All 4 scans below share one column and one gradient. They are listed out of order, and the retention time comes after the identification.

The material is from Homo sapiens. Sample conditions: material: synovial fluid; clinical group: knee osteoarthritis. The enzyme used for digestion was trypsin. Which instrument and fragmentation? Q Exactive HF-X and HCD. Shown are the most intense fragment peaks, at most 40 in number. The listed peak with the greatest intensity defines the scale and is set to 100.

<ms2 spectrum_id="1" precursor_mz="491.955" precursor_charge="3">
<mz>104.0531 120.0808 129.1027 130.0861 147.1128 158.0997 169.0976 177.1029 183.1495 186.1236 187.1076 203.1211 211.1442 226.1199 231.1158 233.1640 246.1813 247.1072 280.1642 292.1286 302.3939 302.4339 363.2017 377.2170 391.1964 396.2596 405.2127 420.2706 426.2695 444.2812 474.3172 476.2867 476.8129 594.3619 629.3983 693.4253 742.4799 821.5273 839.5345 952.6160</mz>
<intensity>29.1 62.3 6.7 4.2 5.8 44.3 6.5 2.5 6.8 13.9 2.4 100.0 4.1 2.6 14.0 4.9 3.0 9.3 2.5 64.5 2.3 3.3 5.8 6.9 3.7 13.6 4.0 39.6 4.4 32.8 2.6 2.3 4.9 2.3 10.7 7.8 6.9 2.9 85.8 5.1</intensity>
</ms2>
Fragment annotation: 147.1128 y1 | 246.1813 y2 | 444.2812 y4 | 629.3983 y5 | 742.4799 y6 | 839.5345 y7 | 420.2706 y7^2 | 952.6160 y8 | 476.8129 y8^2 | 231.1158 b2 | 129.1027 y1-H2O | 130.0861 y1-NH3 | 426.2695 y4-H2O | 821.5273 y7-H2O | 203.1211 a2 | 169.0976 internal-VS-H2O | 183.1495 internal-IP-CO | 187.1076 internal-VS | 211.1442 internal-IP | 292.1286 internal-SGF | 391.1964 internal-VSGF | 396.2596 internal-PLK[Carbamidomethyl] | 405.2127 internal-SGFI | 594.3619 internal-PLK[Carbamidomethyl]PT | 693.4253 internal-PLK[Carbamidomethyl]PTV | 104.0531 immonium M | 120.0808 immonium F
Putative peptide: MVSGFIPLK[Carbamidomethyl]PTVK (confidence 0.90)
tR = 57.6 min

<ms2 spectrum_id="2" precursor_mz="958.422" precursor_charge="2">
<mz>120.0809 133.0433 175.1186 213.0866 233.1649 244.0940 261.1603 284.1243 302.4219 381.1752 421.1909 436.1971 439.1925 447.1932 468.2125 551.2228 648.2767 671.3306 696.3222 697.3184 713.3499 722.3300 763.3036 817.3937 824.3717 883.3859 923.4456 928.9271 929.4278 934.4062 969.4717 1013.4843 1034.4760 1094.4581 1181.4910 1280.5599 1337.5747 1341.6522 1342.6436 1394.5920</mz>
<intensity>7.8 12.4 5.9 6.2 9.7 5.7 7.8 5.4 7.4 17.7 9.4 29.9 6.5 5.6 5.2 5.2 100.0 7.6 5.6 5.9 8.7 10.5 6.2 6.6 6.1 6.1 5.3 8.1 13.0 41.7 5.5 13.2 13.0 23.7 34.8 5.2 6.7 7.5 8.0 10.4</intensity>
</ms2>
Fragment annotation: 175.1186 y1 | 436.1971 y3 | 551.2228 y4 | 648.2767 y5 | 763.3036 y6 | 1094.4581 y9 | 1181.4910 y10 | 1280.5599 y11 | 1337.5747 y12 | 1394.5920 y13 | 261.1603 b2 | 421.1909 b3 | 233.1649 a2 | 213.0866 internal-DP | 284.1243 internal-ADP | 120.0809 immonium F | 133.0433 immonium C(cam)
Putative peptide: FLC[Carbamidomethyl]TGGVSPYADPN[Deamidated]TC[Carbamidomethyl]R (confidence 0.99)
tR = 60.8 min

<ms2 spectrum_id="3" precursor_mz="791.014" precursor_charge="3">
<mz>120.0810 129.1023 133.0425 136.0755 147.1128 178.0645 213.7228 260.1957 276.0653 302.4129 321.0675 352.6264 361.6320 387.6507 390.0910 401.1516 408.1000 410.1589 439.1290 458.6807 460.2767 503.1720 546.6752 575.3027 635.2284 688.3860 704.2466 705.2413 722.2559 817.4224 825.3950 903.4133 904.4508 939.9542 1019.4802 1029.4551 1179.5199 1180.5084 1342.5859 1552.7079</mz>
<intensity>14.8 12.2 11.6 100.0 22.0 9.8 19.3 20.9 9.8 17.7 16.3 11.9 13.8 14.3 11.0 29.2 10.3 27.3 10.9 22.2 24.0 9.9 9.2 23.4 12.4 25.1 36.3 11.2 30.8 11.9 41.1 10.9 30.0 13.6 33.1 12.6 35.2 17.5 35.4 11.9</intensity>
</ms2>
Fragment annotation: 147.1128 y1 | 260.1957 y2 | 460.2767 y4 | 575.3027 y5 | 688.3860 y6 | 817.4224 y7 | 904.4508 y8 | 1019.4802 y9 | 1179.5199 y10 | 1342.5859 y11 | 1552.7079 y13 | 825.3950 y14^2 | 321.0675 b2 | 408.1000 b3 | 635.2284 b5 | 722.2559 b6 | 1029.4551 b9 | 129.1023 y1-H2O | 390.0910 b3-H2O | 503.1720 b4-H2O | 704.2466 b6-H2O | 705.2413 b6-NH3 | 133.0425 a1 | 276.0653 internal-C[Carbamidomethyl]D | 439.1290 internal-YC[Carbamidomethyl]D | 136.0755 immonium Y
Putative peptide: C[Carbamidomethyl]C[Carbamidomethyl]SINSPPLYC[Carbamidomethyl]DSEIDAELK (confidence 0.99)
tR = 82.3 min

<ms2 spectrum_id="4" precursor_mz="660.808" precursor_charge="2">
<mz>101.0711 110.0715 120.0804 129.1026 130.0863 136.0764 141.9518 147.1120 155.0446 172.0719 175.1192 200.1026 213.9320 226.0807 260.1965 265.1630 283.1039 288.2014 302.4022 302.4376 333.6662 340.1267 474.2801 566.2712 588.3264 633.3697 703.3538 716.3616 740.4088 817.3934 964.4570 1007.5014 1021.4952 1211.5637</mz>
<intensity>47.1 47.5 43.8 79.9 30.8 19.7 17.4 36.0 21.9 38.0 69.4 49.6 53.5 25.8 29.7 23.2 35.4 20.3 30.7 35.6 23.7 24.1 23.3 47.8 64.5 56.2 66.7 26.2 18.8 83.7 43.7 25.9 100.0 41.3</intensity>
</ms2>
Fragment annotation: 175.1192 y1 | 288.2014 y2 | 474.2801 y3 | 588.3264 y4 | 703.3538 y5 | 817.3934 y6 | 964.4570 y7 | 1021.4952 y8 | 172.0719 b2 | 155.0446 b2-NH3 | 283.1039 b3-NH3 | 340.1267 b4-NH3 | 101.0711 immonium Q | 120.0804 immonium F
Putative peptide: GNQGFNN[Deamidated]NWLR (confidence 0.95)
tR = 54.3 min